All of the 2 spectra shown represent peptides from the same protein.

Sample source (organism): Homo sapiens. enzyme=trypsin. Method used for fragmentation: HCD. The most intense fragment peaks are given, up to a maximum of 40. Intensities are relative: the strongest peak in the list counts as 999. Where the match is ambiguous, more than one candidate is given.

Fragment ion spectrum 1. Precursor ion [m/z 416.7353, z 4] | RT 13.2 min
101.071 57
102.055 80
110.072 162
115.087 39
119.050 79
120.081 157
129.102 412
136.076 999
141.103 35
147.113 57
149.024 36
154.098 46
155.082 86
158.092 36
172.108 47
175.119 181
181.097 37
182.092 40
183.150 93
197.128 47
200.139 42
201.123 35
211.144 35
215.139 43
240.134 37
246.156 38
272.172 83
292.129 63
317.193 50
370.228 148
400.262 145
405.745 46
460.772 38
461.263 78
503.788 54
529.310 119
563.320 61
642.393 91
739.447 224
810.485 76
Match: KATVYYQAPLEKPR
Posterior probability: 0.99
Could also be: none in contention
Explained peaks: y1 = 175.119; y2 = 272.172; y4 = 529.310; y5 = 642.393; y6 = 739.447; y6++ = 370.228; y7 = 810.485; y7++ = 405.745; b2 = 200.139; b5 = 563.320; y1-NH3 = 158.092; y8-H2O++ = 460.772; y8-NH3++ = 461.263; PL-CO internal = 183.150; TV internal = 201.123; PL internal = 211.144; YQ internal = 292.129; immonium Q = 101.071; immonium E = 102.055; immonium Y = 136.076

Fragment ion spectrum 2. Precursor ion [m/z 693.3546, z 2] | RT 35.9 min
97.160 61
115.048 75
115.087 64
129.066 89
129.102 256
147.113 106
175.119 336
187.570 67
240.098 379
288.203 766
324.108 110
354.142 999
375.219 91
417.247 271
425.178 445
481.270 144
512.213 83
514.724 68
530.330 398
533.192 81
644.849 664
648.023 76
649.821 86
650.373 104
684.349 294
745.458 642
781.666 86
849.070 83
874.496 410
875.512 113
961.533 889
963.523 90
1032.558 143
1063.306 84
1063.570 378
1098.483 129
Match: (-17.03)-QQNASESKLELR
Posterior probability: 0.99
Could also be: none in contention
Explained peaks: y1 = 175.119; y2 = 288.203; y3 = 417.247; y4 = 530.330; y6 = 745.458; y7 = 874.496; y8 = 961.533; y8++ = 481.270; b2 = 240.098; b3 = 354.142; b4 = 425.178; b5 = 512.213; p-H2O++ = 684.349

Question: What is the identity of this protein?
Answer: ATPase family AAA domain-containing protein 2 (ATAD2, Q6PL18).

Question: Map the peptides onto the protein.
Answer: KATVYYQAPLEKPR (300-313), QQNASESKLELR (1229-1240).

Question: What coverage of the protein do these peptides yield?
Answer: 2% of the sequence (26 out of 1390 residues).